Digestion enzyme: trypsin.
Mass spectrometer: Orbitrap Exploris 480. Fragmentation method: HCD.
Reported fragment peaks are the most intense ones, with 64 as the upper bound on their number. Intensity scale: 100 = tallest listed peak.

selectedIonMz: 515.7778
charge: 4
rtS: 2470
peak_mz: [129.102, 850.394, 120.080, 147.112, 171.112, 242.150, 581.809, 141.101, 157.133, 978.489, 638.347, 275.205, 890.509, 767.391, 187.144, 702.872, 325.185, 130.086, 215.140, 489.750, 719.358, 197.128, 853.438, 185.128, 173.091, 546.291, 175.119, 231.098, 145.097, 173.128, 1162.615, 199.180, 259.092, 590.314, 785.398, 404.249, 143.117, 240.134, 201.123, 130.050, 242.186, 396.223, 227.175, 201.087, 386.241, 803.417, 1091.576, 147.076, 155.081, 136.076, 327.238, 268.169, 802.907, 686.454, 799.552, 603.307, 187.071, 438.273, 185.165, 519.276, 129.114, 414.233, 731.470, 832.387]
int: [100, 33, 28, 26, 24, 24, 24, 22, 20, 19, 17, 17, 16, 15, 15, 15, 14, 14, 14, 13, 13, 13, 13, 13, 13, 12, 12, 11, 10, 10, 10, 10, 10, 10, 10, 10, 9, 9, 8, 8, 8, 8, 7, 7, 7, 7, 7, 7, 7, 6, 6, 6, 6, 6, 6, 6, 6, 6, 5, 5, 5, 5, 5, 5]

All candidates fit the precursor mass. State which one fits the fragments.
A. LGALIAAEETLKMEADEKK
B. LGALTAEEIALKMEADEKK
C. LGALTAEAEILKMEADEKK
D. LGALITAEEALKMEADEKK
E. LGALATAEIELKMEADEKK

Chosen: B (LGALTAEEIALKMEADEKK). Matched b and y ions: 14 for A, 21 for B, 17 for C, 16 for D and 15 for E.

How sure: 99%
Peaks accounted for:
129.10: y1-H2O
850.39: y7
147.11: y1
171.11: b2
242.15: b3
581.81: y10++
157.13: int AL-CO
978.49: y8
638.35: y11++
275.21: y2
767.39: y13++
187.14: int LT-CO
702.87: y12++
130.09: y1-NH3
215.14: int LT
489.75: y8++
719.36: y6
197.13: int LT-H2O
853.44: y15++
185.13: int AL
173.09: int TA
546.29: y9++
231.10: int EE-CO
145.10: int TA-CO
1162.62: y10
259.09: int EE
590.31: y5
785.40: b8
404.25: y3
143.12: a2
242.19: int LK
201.09: int AE
386.24: y3-H2O
1091.58: y9
155.08: int TA-H2O
802.91: y14++
187.07: int AD
438.27: b5-H2O
519.28: y4
832.39: y7-H2O